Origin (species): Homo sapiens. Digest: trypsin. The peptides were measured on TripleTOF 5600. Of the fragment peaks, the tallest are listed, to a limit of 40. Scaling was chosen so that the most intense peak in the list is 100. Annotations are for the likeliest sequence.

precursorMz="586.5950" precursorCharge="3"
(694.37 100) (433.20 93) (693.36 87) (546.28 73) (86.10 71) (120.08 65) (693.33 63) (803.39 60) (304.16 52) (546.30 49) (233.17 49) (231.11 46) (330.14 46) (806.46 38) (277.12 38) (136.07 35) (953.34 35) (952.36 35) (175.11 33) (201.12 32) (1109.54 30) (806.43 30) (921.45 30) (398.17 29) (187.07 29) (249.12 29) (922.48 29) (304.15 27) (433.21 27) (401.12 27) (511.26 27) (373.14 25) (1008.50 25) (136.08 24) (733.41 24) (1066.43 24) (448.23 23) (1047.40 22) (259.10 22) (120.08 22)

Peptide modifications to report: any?
None to report.

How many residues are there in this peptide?
15 residues.

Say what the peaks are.
y2+ +ER 304.16, y3+ +E 433.20, y4+ +L 546.30, y5+ +F 693.36, y6+ +L 806.43, y7+ +D 921.45, y8+ +S 1008.50, y9+ +T 1109.54, b2+ +EF 277.12, b9+ 952.36, y9-H2O++ 546.28, b3-H2O+ 330.14, GE internal 187.07, AGED internal 373.14, imm L/I 86.10, imm F 120.08

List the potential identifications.
EFAGEDTSDLFLEER (0.99)

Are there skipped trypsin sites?
It has none.

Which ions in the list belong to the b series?
b2 and b9.

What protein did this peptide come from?
Exportin-1 (XPO1, O14980), residues 1024 to 1038.

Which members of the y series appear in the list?
y2, y3, y4, y5, y6, y7, y8 and y9.